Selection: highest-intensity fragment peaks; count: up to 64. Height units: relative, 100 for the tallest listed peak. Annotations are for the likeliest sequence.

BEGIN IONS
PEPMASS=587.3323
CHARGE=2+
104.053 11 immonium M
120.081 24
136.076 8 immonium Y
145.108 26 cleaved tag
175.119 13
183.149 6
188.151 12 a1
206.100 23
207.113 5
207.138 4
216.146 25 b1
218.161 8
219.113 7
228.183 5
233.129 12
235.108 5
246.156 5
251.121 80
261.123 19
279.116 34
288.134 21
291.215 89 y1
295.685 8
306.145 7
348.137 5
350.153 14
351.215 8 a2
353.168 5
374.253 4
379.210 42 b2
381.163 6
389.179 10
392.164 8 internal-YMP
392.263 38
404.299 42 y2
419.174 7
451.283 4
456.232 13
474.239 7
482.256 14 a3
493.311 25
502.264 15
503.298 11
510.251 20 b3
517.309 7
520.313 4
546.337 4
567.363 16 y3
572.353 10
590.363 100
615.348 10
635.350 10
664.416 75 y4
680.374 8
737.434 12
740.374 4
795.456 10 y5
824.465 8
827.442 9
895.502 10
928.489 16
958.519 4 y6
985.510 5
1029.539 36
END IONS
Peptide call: (itraq4)-AYMPYIK(itraq4)
How sure: 0.99
PTMs: an iTRAQ 4-plex tag on the N-terminus and an iTRAQ 4-plex tag on K7
Theoretical neutral mass: 1172.6507 Da
Share of listed intensity explained: 37%
Bond coverage: 6 of 6
Source protein: Beta-galactosidase-1-like protein 2 (Glb1l2, Q3UPY5)
Species: Mus musculus
Neutral mass: 1172.650 Da
Order taken from the database: none

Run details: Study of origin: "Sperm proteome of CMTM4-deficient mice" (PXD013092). Species: Mus musculus. Cleaved with trypsin. The instrument used was Q Exactive.